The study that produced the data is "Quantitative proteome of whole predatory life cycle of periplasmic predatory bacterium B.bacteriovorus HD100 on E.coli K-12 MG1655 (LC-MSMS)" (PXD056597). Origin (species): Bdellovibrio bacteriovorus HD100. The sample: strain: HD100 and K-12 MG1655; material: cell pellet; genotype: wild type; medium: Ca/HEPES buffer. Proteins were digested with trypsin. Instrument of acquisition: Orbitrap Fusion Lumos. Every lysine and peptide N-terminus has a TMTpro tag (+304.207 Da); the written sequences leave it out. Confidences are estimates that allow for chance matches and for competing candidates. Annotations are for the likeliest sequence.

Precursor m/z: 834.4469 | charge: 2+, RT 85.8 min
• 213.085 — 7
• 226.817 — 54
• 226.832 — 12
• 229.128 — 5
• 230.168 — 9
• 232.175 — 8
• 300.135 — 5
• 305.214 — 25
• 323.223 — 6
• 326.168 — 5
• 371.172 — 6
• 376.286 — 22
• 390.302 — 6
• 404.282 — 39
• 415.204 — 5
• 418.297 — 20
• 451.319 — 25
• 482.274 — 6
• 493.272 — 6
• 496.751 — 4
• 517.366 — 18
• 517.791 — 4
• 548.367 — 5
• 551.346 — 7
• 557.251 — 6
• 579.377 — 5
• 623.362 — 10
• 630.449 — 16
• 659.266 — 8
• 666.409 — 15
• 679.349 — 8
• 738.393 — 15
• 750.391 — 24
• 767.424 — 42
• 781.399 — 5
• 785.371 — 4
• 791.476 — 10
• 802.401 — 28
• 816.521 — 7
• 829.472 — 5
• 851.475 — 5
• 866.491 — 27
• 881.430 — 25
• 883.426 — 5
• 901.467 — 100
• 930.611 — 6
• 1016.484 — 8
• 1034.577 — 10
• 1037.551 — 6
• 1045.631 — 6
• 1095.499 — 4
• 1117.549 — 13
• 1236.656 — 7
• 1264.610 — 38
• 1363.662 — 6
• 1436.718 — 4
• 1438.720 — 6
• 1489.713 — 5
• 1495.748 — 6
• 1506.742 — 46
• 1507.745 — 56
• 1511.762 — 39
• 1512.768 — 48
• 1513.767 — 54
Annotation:
802.40 y7
901.47 y8 +V
1016.48 y9 +D
1117.55 y10 +T
1264.61 y11 +F
404.28 b1 +V
551.35 b2 +F
767.42 b4 +TD
866.49 b5 +V
1034.58 b7 +PA
1236.66 b9 +MA
229.13 y2-NH3
415.20 y3-NH3
785.37 y7-NH3
376.29 a1
300.14 int. PAM
371.17 int. PAMA
557.25 int. PAMAW
305.21 whole tag
ID: VFTDVPAMAWAR
Est. probability: 99%
Modified residues: only the fixed ones
Elemental formula: C71[13C]7H119N17[15N]2O19S
Cleavages seen: 7 of 11
Order taken from the database: P6-A7, M8-A9, W10-R12
Apparently also in the isolation window: GMWAM[+15.9949]PDLMADMYSQK (3+, m/z 833.74): y1 451.32, b2 493.27, y2 579.38, y3 666.41, b3 679.35, b4 750.39, y4 829.47